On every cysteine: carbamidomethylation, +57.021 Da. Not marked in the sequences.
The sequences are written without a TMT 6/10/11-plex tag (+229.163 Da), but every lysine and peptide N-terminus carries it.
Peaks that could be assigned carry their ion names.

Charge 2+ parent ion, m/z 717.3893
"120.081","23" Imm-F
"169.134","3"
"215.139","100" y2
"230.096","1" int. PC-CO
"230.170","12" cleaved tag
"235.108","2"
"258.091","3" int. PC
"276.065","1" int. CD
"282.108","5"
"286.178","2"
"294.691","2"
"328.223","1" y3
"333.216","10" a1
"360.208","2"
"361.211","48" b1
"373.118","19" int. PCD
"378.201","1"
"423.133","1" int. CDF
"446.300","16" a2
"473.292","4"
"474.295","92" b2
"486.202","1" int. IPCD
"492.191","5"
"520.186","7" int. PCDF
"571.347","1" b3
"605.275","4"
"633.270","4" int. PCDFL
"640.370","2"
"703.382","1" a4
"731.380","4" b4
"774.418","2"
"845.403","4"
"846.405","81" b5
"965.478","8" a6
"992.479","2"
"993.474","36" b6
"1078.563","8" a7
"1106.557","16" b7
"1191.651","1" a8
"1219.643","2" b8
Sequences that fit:
  MIPCDFLIPV | confident, 99%
Modifications: only the fixed ones | Species: Homo sapiens | Stretches of unproven order: P9-V10

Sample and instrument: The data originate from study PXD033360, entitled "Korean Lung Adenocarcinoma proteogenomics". The sample was prepared from Homo sapiens. Sample conditions: material: lung tissue; clinical group: never-smoker lung adenocarcinoma without EGFR or ALK alteration; extract: tryptic peptides, high-pH reversed-phase fraction, global proteome; fraction: 10. Peptides were produced with trypsin as the protease. MS instrument: Q Exactive | fragmentation: HCD.